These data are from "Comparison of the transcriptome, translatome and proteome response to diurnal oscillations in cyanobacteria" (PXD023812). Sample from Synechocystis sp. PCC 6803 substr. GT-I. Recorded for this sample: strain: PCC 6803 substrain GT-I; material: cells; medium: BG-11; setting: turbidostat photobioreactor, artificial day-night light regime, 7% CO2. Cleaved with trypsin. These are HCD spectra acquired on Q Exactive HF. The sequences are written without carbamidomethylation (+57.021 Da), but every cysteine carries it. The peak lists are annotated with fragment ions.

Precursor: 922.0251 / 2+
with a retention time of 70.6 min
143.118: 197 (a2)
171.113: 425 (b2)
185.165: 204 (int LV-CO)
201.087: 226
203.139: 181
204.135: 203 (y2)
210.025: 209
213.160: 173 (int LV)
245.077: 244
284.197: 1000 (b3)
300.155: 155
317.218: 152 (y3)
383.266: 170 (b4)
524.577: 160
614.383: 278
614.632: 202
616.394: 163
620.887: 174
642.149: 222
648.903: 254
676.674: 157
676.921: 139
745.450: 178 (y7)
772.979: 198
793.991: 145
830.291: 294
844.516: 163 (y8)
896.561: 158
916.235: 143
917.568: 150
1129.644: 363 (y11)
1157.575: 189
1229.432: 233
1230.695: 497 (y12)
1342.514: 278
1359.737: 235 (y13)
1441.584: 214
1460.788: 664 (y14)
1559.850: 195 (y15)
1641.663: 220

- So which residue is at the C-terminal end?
  Lysine (K).

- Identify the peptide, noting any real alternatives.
  GILVTETGDIVESVLLGK
ID confidence: confident, 99%

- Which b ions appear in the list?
  b2, b3 and b4.

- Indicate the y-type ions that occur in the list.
  y2, y3, y7, y8, y11, y12, y13, y14 and y15.

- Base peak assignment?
  m/z 284.197 is due to b3, that is, the first 3 residues (GIL), charge 1+.